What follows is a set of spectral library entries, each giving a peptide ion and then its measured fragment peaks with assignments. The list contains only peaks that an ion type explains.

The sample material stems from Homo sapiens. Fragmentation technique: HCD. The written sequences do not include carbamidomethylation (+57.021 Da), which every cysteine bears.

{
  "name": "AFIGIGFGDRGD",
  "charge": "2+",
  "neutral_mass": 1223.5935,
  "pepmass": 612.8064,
  "msms": {"120.081": [39, "imm. F"], "143.118": [5, "int. IG-CO"], "171.114": [9, "int. IG"], "191.119": [57, "a2"], "219.113": [51, "b2"], "233.165": [8, "int. FI-CO"], "261.160": [2, "int. FI"], "318.182": [6, "int. FIG"], "330.142": [2, "y3-NH3"], "332.199": [4, "b3"], "347.169": [20, "y3"], "361.224": [13, "a4"], "389.219": [23, "b4"], "519.218": [24, "y5"], "666.286": [21, "y6"], "706.278": [2, "y7-NH3"], "723.307": [100, "y7"], "836.389": [16, "y8"], "893.414": [62, "y9"], "1006.496": [12, "y10"]}
}
Conf.: very strong, 99%